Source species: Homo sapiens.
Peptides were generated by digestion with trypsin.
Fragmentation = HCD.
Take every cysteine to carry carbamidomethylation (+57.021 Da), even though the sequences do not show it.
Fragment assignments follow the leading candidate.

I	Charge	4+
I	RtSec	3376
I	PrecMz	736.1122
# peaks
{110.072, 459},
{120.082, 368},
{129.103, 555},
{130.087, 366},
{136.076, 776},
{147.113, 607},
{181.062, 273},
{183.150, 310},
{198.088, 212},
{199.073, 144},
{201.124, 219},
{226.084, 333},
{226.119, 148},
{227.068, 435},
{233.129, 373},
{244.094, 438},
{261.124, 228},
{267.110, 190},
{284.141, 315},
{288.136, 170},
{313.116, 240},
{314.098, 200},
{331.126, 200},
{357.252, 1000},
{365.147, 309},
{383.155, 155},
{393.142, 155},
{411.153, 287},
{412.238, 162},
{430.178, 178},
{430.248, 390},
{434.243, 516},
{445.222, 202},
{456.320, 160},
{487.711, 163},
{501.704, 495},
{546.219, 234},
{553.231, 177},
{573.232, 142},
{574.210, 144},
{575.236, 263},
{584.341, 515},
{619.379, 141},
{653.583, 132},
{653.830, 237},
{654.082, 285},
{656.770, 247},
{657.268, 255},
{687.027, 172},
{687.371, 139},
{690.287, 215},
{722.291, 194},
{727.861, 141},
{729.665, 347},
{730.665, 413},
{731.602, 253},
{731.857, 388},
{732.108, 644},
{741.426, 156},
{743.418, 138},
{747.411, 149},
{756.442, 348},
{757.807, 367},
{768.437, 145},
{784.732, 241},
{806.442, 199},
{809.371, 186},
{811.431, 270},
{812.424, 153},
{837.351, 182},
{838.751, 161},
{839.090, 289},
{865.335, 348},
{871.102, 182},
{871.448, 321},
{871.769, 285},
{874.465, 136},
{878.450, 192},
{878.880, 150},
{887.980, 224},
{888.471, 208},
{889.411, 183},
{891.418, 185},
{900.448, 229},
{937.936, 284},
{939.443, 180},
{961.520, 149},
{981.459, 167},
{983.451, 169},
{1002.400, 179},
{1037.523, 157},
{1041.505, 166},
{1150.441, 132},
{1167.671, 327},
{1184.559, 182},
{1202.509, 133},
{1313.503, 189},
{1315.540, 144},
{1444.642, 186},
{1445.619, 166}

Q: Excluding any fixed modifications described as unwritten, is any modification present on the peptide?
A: No.

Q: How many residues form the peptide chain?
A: Its length is 23 residues.

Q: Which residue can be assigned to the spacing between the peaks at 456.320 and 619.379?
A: The difference is 163.059, which corresponds to tyrosine (Y), residue mass 163.063.

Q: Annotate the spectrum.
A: 110.072 [immonium H] | 120.082 [immonium F] | 129.103 [y1-H2O] | 130.087 [y1-NH3] | 136.076 [immonium Y] | 147.113 [y1] | 226.084 [b2-H2O] | 227.068 [b2-NH3] | 233.129 [internal PY-CO] | 244.094 [b2] | 261.124 [internal PY] | 267.110 [internal EH] | 284.141 [internal PW] | 313.116 [b3-H2O] | 314.098 [b3-NH3] | 331.126 [b3] | 357.252 [y3] | 411.153 [b4-NH3] | 412.238 [internal PWK] | 456.320 [y4] | 501.704 [b8-H2O^2] | 553.231 [internal PYYE] | 573.232 [b5-H2O] | 575.236 [b9-H2O^2] | 584.341 [y9^2] | 619.379 [y5] | 653.583 [y20^4] | 653.830 [y20^4+i] | 654.082 [y20^4+2i] | 656.770 [b10-H2O^2] | 657.268 [b10-H2O^2+i] | 687.027 [y16^3] | 690.287 [internal PYYEH] | 722.291 [b11-H2O^2] | 731.602 [p-H2O^4] | 731.857 [p-NH3^4] | 732.108 [p-NH3^4+i] | 756.442 [y6] | 757.807 [b12-H2O^2] | 806.442 [y13^2] | 811.431 [internal PWKHYV] | 838.751 [y19^3] | 839.090 [y19^3+i] | 865.335 [b7-H2O] | 871.102 [y20^3] | 878.880 [b14-H2O^2] | 887.980 [y14^2] | 1002.400 [b8-H2O] | 1167.671 [y9]

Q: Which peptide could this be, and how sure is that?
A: QDSPYYEHFYMALEPWKHYVPIK
Conf.: high
Lower-ranked matches: nothing close